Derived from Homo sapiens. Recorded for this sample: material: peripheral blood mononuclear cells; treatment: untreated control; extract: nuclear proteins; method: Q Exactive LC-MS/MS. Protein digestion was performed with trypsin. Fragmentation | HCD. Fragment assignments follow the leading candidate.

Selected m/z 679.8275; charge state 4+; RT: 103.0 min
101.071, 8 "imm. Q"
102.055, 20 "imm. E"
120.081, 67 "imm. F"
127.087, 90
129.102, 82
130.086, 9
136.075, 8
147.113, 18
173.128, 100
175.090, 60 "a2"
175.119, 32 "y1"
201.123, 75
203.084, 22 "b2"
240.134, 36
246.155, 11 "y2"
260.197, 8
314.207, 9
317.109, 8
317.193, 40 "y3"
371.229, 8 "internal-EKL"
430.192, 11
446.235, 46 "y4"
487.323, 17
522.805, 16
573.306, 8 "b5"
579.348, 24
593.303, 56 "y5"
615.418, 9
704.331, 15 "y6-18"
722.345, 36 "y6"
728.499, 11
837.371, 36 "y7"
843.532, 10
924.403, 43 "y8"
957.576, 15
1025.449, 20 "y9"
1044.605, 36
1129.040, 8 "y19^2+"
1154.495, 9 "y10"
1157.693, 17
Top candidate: AMEKLESVRDKFQETSDEFEAAR
Confidence: almost certain
Chemical formula: C115H182N32O42S; Precursor mass error: -0.0 ppm; Source protein: Structural maintenance of chromosomes protein 1A (SMC1A, Q14683); Protein positions: 1027-1049; Species: Homo sapiens; Observed mass: 2715.281 Da; Order not shown by the fragments: A1-M2, E3-K4, E6-Q13
Probable second peptide in the scan: SLLSNDLKLNLK, charge 2, m/z 679.41; its peaks: 147.113 is y1, 201.123 is b2, 260.197 is y2, 314.207 is b3, 487.323 is y4, 615.418 is y5, 728.499 is y6, 843.532 is y7, 957.576 is y8, 1044.605 is y9, 1157.693 is y10